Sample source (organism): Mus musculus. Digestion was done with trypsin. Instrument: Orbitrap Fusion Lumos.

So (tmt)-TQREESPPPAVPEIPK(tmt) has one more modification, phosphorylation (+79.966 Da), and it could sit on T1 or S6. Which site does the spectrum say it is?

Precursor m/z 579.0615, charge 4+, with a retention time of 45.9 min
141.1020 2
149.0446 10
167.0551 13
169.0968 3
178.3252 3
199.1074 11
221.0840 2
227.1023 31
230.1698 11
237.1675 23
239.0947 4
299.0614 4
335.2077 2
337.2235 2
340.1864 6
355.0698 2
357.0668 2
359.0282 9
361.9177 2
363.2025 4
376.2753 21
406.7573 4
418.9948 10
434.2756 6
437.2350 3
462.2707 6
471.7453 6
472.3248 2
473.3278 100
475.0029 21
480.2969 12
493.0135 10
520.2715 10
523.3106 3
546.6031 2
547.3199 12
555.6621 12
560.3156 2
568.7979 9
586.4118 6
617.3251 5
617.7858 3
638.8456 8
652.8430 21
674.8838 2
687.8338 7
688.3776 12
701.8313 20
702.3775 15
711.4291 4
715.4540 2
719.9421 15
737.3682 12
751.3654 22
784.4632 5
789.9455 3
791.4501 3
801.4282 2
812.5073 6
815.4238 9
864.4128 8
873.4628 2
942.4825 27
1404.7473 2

There is a fit between b5++ at 437.2350 and b5 at 873.4628 and S6, and none between b5++ at 437.2350 and b5 at 873.4628 and T1. Result: site S6, (tmt)-TQREES(ph)PPPAVPEIPK(tmt).

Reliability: 99%
Labelled peaks: int. PA-CO at 141.1020, int. PA at 169.0968, int. PE-CO at 199.1074, int. PE at 227.1023, cleaved tag at 230.1698, y2++ at 237.1675, int. PEI at 340.1864, int. PPPA at 363.2025, y1 at 376.2753, y5++ at 406.7573, b5++ at 437.2350, int. PPPAV at 462.2707, b6-H3PO4++ at 471.7453, y2 at 473.3278, b7-H3PO4++ at 520.2715, b8-H3PO4++ at 568.7979, y3 at 586.4118, b9-H3PO4++ at 617.3251, b8++ at 617.7858, b10-H3PO4++ at 652.8430, b10++ at 701.8313, b11-H3PO4++ at 702.3775, y4 at 715.4540, b11++ at 751.3654, y5 at 812.5073, b13-H3PO4++ at 815.4238, b13++ at 864.4128, b5 at 873.4628, b6-H3PO4 at 942.4825